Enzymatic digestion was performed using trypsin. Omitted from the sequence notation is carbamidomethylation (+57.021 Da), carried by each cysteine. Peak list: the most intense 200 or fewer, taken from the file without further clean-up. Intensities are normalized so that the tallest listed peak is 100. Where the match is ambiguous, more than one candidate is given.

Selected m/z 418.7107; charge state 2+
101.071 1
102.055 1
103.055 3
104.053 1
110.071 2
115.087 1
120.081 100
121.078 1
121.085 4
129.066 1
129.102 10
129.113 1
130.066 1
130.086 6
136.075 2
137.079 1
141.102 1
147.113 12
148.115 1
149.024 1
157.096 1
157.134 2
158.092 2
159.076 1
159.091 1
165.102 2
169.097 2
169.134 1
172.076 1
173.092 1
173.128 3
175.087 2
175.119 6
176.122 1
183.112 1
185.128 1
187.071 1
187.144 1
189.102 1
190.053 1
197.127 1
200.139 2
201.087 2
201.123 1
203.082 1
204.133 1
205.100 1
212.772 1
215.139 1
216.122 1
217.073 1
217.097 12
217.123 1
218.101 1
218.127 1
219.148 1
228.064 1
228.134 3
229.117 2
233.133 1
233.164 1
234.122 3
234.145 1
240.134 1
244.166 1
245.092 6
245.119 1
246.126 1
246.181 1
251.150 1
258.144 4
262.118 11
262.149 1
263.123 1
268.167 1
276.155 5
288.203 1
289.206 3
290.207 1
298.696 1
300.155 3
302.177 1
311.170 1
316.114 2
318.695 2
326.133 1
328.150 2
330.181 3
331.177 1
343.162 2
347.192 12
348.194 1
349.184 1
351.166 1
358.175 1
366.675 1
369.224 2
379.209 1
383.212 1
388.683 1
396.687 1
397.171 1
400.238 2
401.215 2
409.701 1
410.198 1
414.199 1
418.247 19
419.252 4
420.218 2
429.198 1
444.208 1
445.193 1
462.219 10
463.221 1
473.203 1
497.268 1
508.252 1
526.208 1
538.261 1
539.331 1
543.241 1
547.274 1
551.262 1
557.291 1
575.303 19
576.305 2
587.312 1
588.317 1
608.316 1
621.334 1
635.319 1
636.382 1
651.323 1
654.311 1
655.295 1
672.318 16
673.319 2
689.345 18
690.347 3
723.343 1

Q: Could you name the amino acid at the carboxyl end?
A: Residue: lysine (K).

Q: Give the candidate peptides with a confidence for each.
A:
1. FNLDAEK 99%

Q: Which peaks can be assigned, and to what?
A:
102.055 imm E
120.081 imm F
121.085 imm F iso1
129.102 y1-18
130.086 y1-17
147.113 y1
148.115 y1 iso1
159.076 int DA-28
173.092 int AE-28
187.071 int DA
200.139 int NL-28
201.087 int AE
201.123 int LD-28
228.134 int NL
229.117 int LD
234.122 a2
245.092 b2-17
258.144 y2-18
262.118 b2
263.123 b2 iso1
276.155 y2
300.155 int LDA
316.114 int DAE
343.162 int NLD
347.192 y3
348.194 y3 iso1
358.175 b3-17
409.701 precursor-18(2+)
410.198 precursor-17(2+)
414.199 int NLDA
429.198 int LDAE
444.208 y4-18
445.193 y4-17
462.219 y4
463.221 y4 iso1
473.203 b4-17
557.291 y5-18
575.303 y5
576.305 y5 iso1
672.318 y6-17
673.319 y6-17 iso1
689.345 y6
690.347 y6 iso1

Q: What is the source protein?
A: Integrin alpha-X (Itgax, Q9QXH4), residues 20 to 26.

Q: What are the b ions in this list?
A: b2.